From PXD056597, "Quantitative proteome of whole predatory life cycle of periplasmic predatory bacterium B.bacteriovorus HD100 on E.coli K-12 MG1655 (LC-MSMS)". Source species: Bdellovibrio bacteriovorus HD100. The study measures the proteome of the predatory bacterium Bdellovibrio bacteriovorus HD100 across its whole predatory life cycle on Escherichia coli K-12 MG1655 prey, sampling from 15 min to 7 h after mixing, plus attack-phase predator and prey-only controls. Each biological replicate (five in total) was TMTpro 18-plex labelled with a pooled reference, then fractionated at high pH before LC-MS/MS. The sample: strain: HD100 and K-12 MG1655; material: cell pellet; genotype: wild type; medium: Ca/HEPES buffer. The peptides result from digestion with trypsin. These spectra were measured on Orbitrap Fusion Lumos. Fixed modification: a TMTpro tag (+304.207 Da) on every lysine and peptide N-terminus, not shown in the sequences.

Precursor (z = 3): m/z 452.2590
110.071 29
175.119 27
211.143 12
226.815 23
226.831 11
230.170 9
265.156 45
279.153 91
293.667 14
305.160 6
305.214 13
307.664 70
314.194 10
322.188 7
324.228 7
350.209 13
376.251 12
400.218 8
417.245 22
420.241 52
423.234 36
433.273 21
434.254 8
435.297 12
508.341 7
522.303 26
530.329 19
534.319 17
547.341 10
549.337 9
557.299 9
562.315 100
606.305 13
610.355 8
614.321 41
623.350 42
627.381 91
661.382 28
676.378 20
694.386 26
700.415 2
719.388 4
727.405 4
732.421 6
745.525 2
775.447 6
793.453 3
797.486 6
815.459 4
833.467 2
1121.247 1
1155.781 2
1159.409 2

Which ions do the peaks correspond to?
175.12 y1 +R
322.19 y2 +F
423.23 y3 +T
522.30 y4 +V
623.35 y5 +T
694.39 y6 +A
793.45 y7 +V
265.16 y7³⁺
376.25 b1 +A
433.27 b2 +G
562.32 b3 +E
661.38 b4 +V
732.42 b5 +A
833.47 b6 +T
305.16 y2-NH3
676.38 y6-H2O
775.45 y7-H2O
815.46 b6-H2O
534.32 a3
305.21 intact tag

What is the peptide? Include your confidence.
AGEVATVTFR
How sure: confident
Apparently also in the isolation window: DHGIPILER, 3+, precursor 451.93. Ions: y3 417.25, y4 530.33, b2 557.30, b3 614.32, y5 627.38, b4 727.41, y7 797.49